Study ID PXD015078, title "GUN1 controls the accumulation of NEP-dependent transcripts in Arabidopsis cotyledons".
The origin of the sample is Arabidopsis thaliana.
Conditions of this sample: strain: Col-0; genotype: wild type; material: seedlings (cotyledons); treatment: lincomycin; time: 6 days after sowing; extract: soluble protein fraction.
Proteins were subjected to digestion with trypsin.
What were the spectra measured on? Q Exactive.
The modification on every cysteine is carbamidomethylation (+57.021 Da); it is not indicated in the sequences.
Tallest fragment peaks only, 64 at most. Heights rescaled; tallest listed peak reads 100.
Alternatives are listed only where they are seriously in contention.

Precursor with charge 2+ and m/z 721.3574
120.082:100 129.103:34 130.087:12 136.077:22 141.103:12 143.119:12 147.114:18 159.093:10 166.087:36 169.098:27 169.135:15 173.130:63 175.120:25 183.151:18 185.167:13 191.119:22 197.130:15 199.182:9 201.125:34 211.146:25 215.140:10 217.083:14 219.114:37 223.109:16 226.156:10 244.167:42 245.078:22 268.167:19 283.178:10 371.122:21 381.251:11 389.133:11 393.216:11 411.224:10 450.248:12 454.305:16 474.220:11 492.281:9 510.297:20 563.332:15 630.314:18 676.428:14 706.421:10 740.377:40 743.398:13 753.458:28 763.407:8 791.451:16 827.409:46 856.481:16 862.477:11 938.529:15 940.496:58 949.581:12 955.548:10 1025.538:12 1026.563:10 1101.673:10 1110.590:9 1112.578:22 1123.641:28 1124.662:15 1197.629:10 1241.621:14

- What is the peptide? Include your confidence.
  * DESGILSPFSFSR (confidence 99%)

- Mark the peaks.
  120.082 imm. F, 940.496 y8, 827.409 y7, 740.377 y6, 175.120 y1, 245.078 b2, 371.122 b4-H2O, 217.083 a2, 389.133 b4, 1197.629 y11

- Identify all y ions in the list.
  y1, y6, y7, y8 and y11.

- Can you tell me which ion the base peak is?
  m/z 120.082, ion imm. F, the immonium ion of phenylalanine.

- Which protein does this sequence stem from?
  Cinnamyl alcohol dehydrogenase 7 (CAD7, Q02971), residues 16 to 28; the same sequence is also encoded elsewhere (other genes: 2).